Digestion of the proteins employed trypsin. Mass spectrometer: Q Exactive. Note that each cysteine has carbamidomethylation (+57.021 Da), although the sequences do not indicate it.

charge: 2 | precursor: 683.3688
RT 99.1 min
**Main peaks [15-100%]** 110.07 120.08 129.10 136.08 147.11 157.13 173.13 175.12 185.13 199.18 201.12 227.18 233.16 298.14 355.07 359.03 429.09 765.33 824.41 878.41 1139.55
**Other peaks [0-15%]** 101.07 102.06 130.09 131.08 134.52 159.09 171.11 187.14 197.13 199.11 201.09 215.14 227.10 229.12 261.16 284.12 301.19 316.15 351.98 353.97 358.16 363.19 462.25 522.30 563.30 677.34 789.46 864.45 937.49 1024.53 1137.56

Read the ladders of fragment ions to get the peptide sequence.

Precursor: m/z 683.3688; charge: 2+; neutral mass: 1364.723 Da.

Starting from water plus a proton (19.018), the y series reads from the C-terminus:
y1 147.11: +128.09 = K
y3 363.19: +216.08 = a gap that could be D + T, or E + S
y4 462.25: +99.06 = V
y5 563.30: +101.05 = T
y6 677.34: +114.04 = N
y7 824.41: +147.07 = F
y8 937.49: +113.08 = L/I
y9 1024.53: +87.04 = S
y10 1139.55: +115.02 = D
Intact peptide (MH+) less the final y ion: 226.18 = a mass that would fit L/I + L/I

The steps fix (226.18 Da)DSLFNTV(216.08 Da)K, where a mass stands for residues that they leave open. L = Leu or Ile.

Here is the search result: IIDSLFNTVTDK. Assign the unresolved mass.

226.18 = II (calculated 226.168)
216.08 = TD (calculated 216.075)
Total: 1364.719 Da calculated, 1364.723 Da from the precursor.

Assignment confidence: 99%
Explained peaks: F immonium (120.08) | y1-H2O (129.10) | y1-NH3 (130.09) | y1 (147.11) | a2 (199.18) | b2 (227.18) | int IDS-H2O (298.14) | int IDS (316.15) | y3 (363.19) | y4 (462.25) | y5 (563.30) | y6 (677.34) | y7 (824.41) | y8 (937.49) | y9 (1024.53) | y10 (1139.55)